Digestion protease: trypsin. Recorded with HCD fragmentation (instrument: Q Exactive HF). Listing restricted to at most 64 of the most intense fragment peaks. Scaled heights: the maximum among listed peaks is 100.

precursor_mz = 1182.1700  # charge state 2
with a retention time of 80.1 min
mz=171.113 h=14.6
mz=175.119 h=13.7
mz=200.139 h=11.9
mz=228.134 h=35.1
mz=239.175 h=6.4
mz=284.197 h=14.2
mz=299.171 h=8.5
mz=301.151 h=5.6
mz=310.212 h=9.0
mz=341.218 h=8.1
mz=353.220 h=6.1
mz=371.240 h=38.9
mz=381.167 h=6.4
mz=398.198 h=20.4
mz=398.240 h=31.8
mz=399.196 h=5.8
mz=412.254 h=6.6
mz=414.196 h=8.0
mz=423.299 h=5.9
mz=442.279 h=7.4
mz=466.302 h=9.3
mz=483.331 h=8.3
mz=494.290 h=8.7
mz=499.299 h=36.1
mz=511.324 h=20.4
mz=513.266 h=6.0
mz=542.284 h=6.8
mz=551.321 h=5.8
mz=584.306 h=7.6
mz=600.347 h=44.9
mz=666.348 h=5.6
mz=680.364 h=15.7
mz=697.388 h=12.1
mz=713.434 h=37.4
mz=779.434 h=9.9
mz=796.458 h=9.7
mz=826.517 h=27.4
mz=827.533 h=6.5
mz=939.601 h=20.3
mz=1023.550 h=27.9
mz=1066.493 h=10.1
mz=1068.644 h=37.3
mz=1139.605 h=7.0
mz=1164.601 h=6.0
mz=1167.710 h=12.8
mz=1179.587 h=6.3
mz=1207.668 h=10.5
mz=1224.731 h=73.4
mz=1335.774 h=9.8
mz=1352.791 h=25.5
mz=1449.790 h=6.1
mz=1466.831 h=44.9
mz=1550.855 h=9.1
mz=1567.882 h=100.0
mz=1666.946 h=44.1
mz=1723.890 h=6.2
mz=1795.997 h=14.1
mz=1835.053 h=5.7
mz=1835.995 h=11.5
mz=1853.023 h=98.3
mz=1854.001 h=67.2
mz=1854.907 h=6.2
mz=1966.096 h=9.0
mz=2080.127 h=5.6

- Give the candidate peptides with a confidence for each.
  AVINIGEVTNQGVELLLTGAPVR
Confidence: high, 99%

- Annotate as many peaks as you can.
  175.119 -> y1, 371.240 -> y3, 442.279 -> y4, 499.299 -> y5, 600.347 -> y6, 713.434 -> y7, 826.517 -> y8, 939.601 -> y9, 1068.644 -> y10, 1167.710 -> y11, 1224.731 -> y12, 1352.791 -> y13, 1466.831 -> y14, 1567.882 -> y15, 1666.946 -> y16, 1795.997 -> y17, 1853.023 -> y18, 1966.096 -> y19, 2080.127 -> y20, 171.113 -> b2, 284.197 -> b3, 398.240 -> b4, 511.324 -> b5, 697.388 -> b7, 796.458 -> b8, 1139.605 -> b11, 1335.774 -> y13-NH3, 1550.855 -> y15-NH3, 1835.995 -> y18-NH3, 551.321 -> b6-NH3, 680.364 -> b7-NH3, 779.434 -> b8-NH3, 483.331 -> a5, 200.139 -> internal-IN-CO, 228.134 -> internal-IN, 341.218 -> internal-INI, 399.196 -> internal-NQGV, 414.196 -> internal-NIGE

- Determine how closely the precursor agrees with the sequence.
  Error +1.5 ppm vs. calculated m/z 1182.1683.

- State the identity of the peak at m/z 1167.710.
  m/z 1167.710 is assigned as y11, that is, the last 11 residues (VELLLTGAPVR), charge 1+.

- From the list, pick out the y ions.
  y1, y3, y4, y5, y6, y7, y8, y9, y10, y11, y12, y13, y14, y15, y16, y17, y18, y19 and y20.

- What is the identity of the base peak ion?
  The peak at m/z 1567.882 is assigned to y15, which represents the last 15 residues (TNQGVELLLTGAPVR), charge 1+.